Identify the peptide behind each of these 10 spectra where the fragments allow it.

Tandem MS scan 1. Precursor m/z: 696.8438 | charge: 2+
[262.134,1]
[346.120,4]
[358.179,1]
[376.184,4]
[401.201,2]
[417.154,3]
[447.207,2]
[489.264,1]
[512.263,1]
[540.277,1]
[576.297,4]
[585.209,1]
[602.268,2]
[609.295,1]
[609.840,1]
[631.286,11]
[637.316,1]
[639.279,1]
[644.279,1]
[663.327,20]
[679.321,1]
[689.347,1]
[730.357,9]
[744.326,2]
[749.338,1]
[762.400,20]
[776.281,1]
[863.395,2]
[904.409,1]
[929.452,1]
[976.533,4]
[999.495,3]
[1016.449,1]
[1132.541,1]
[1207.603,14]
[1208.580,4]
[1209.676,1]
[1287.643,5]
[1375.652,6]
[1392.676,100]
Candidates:
* GQC[Carbamidomethyl]AK[hydroxyisobutyryl]VSSINDK (prob. 90%)
Monoisotopic mass: 1391.6715 Da
Cleavages seen: 8 of 11
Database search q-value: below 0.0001
Species: Mus musculus
Peaks accounted for: b_3 = 346.120; y_3-H2O = 358.179; y_3 = 376.184; b_4 = 417.154; y_4 = 489.264; y_5 = 576.297; b_5 = 631.286; y_6 = 663.327; b_6 = 730.357; y_7 = 762.400; b_8 = 904.409; y_8 = 976.533; b_9-H2O = 999.495; y_10 = 1207.603; precursor = 1392.676

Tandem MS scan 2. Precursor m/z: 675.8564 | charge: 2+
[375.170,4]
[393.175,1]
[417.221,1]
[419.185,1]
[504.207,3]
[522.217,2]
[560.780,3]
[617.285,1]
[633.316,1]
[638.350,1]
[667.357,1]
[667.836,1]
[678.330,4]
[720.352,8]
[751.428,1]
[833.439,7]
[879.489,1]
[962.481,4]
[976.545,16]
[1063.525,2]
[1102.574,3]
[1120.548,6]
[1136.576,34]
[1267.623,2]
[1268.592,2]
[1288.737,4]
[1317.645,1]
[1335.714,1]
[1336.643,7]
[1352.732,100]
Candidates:
* TIC[Carbamidomethyl]PQLQK[Lactyl]YK (prob. 75%)
* TIC[Carbamidomethyl]PQLQKYK[Lactyl] (prob. 10%)
* anything else (prob. 15%)
Species: Mus musculus
Peaks accounted for (top candidate): b_3 = 375.170; y_4 = 638.350; y_5 = 751.428; y_6 = 879.489; y_7 = 976.545; y_8 = 1136.576

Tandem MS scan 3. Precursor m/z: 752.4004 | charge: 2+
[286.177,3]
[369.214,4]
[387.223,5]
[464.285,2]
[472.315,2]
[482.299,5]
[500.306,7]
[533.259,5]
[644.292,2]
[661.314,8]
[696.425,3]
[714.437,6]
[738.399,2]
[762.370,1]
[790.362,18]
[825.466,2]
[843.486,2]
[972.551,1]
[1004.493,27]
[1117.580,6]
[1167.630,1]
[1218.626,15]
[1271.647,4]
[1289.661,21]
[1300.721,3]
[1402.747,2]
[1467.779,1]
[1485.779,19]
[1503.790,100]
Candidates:
* TLATIK[hydroxyisobutyryl]EQN[Deamidated]GDVK (prob. 40%)
* anything else (prob. 60%)
Peaks accounted for: b_3 = 286.177; b_4-H2O = 369.214; b_4 = 387.223; a_5 = 472.315; b_5-H2O = 482.299; b_5 = 500.306; y_5 = 533.259; y_6-NH3 = 644.292; y_6 = 661.314; b_6-H2O = 696.425; b_6 = 714.437; y_7 = 790.362; b_7 = 843.486; y_8 = 1004.493; y_9 = 1117.580; y_10 = 1218.626; y_11-H2O = 1271.647; y_11 = 1289.661; y_12 = 1402.747; precursor = 1503.790

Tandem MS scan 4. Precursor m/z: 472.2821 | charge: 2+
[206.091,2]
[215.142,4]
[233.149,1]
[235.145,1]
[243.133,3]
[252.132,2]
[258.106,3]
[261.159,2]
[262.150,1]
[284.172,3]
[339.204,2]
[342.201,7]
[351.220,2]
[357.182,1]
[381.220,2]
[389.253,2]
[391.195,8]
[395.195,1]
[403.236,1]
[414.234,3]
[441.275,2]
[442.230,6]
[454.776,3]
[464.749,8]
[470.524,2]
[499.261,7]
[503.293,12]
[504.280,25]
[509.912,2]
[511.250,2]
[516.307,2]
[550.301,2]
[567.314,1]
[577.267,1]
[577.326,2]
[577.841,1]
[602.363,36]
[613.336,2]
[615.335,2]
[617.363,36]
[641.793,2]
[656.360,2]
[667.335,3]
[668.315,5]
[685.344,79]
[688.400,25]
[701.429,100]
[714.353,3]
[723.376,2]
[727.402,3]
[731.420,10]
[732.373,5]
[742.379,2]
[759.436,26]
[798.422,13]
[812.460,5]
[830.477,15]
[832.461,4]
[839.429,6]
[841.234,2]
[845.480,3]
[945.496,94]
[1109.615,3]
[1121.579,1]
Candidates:
* LEVVNK[hydroxyisobutyryl]R (prob. 85%)
* anything else (prob. 15%)
Monoisotopic mass: 942.5498 Da
Cleavages seen: 5 of 6
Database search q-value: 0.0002
Species: Mus musculus
Peaks accounted for: a_2 = 215.142; b_2 = 243.133; b_3 = 342.201; y_5^2 = 351.220; y_2 = 389.253; b_4 = 441.275; int. EVVN = 442.230; y_3 = 503.293; y_4 = 602.363; y_5 = 701.429; y_6-H2O = 812.460; y_6 = 830.477

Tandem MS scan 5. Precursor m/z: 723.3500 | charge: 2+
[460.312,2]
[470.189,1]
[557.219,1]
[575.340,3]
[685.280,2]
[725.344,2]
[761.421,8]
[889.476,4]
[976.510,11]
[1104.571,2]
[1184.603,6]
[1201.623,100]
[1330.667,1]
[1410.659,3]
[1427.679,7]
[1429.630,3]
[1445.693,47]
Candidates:
* DEPQSQWDK[hydroxyisobutyryl]VK (prob. 90%)
Monoisotopic mass: 1444.6834 Da
Cleavages seen: 8 of 10
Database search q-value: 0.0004
Species: Mus musculus
Termini: one end was not made by the enzyme
Peaks accounted for: y_3 = 460.312; b_4 = 470.189; b_5 = 557.219; y_4 = 575.340; b_6 = 685.280; y_5 = 761.421; y_6 = 889.476; y_7 = 976.510; y_8 = 1104.571; y_9-NH3 = 1184.603; y_9 = 1201.623; y_10 = 1330.667; precursor = 1445.693

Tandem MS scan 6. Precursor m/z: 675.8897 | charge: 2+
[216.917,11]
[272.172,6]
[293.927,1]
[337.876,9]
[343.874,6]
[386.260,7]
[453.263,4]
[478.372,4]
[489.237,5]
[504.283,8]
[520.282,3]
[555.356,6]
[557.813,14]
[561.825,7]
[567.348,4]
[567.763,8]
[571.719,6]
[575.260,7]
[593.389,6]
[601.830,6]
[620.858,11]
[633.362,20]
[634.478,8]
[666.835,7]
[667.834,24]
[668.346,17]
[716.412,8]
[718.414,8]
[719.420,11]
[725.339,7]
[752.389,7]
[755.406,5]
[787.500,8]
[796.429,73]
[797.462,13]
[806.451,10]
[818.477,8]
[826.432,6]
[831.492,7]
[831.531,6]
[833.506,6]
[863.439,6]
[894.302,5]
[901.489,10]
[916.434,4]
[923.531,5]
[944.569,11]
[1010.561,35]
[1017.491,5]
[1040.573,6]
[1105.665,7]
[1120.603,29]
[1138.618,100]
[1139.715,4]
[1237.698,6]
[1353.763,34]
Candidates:
* IVQK[hydroxyisobutyryl]YLLEMK (prob. 90%)
Monoisotopic mass: 1349.7629 Da
Cleavages seen: 7 of 9
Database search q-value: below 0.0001
Species: Mus musculus
Peaks accounted for: y_4 = 520.282; b_4 = 555.356; y_5 = 633.362; b_5 = 718.414; y_6 = 796.429; b_6 = 831.492; b_7 = 944.569; y_7 = 1010.561; y_8-H2O = 1120.603; y_8 = 1138.618; y_9 = 1237.698

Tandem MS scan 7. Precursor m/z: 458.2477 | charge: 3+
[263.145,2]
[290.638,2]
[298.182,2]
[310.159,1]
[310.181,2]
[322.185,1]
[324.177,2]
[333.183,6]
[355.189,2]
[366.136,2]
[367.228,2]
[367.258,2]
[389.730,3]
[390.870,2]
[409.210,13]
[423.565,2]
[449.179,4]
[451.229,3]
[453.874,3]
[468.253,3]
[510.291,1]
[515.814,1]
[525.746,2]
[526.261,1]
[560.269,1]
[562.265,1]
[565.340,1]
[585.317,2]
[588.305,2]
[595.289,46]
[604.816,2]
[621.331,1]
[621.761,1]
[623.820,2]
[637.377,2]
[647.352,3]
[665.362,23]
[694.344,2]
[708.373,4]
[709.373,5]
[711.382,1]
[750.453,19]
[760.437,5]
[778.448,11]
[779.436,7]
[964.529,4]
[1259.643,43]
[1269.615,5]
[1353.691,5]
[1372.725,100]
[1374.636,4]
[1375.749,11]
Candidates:
* LAHEK[hydroxyisobutyryl]IWFDK (prob. 90%)
Monoisotopic mass: 1371.7187 Da
Cleavages seen: 6 of 9
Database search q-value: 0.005
Species: Mus musculus
Termini: one end was not made by the enzyme
Peaks accounted for: b_3 = 322.185; b_5-H2O^2 = 324.177; b_5^2 = 333.183; b_6^2 = 389.730; y_3 = 409.210; int. WFD = 449.179; b_4 = 451.229; int. IWFD = 562.265; y_4 = 595.289; b_9-H2O^2 = 604.816; b_5-H2O = 647.352; b_5 = 665.362; y_5 = 708.373; a_6 = 750.453; b_6-H2O = 760.437; b_6 = 778.448; b_7 = 964.529; y_9 = 1259.643; precursor = 1372.725

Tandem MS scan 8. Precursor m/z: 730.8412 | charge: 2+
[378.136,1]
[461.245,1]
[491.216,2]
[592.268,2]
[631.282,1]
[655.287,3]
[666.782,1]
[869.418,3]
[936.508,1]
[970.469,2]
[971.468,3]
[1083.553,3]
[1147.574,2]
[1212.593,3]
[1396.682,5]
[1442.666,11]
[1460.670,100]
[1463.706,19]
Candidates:
* M[Oxidation]TEITK[hydroxyisobutyryl]NFC[Carbamidomethyl]SK (prob. 40%)
* anything else (prob. 60%)
Peaks accounted for: b_3 = 378.136; b_4 = 491.216; b_5 = 592.268; y_5 = 655.287; y_6 = 869.418; y_7 = 970.469; y_8 = 1083.553; y_9 = 1212.593; precursor = 1460.670

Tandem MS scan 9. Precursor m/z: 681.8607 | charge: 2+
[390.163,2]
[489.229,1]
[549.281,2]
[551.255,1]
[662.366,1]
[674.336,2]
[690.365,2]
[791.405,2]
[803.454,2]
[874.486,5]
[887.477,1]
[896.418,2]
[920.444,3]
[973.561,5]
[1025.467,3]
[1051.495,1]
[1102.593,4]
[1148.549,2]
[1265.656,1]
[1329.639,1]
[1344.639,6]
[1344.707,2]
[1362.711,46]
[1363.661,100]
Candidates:
* PYEVAIK[hydroxyisobutyryl]EEAK (prob. 40%)
* anything else (prob. 60%)
Peaks accounted for: b_3 = 390.163; b_4 = 489.229; y_5 = 690.365; y_6 = 803.454; y_7 = 874.486; b_7 = 887.477; y_8 = 973.561; y_9 = 1102.593; y_10 = 1265.656; precursor = 1362.711

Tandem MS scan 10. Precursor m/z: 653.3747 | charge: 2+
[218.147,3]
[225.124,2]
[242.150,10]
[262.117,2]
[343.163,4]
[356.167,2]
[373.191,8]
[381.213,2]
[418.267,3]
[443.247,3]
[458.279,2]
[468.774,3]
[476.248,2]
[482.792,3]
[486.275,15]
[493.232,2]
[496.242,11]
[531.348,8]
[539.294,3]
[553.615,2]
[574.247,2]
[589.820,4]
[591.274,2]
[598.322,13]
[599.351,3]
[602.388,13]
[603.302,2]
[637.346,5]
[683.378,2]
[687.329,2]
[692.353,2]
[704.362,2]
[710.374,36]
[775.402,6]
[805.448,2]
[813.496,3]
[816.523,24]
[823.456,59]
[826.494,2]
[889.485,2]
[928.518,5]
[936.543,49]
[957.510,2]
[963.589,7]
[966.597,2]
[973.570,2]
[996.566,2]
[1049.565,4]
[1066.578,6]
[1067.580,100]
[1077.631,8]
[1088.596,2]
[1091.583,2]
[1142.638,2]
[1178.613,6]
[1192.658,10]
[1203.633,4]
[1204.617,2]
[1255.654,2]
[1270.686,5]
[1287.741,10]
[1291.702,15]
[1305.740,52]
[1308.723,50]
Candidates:
* IDNFK[hydroxyisobutyryl]ALSLAK (prob. 90%)
Monoisotopic mass: 1304.7340 Da
Cleavages seen: 8 of 10
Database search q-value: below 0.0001
Species: Mus musculus
Peaks accounted for: y_2 = 218.147; b_3 = 343.163; y_4 = 418.267; y_5 = 531.348; y_6 = 602.388; b_5-NH3 = 687.329; b_5 = 704.362; b_6 = 775.402; y_7 = 816.523; b_8-H2O = 957.510; y_8 = 963.589; y_9 = 1077.631; b_9 = 1088.596; y_10 = 1192.658; precursor = 1305.740

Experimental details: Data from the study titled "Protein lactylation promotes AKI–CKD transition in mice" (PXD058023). The sample is from Mus musculus. The digesting enzyme was trypsin. Acquisition was done on timsTOF Pro. The peak lists were processed by MaxQuant, which moves fragments of known charge to their 1+ m/z.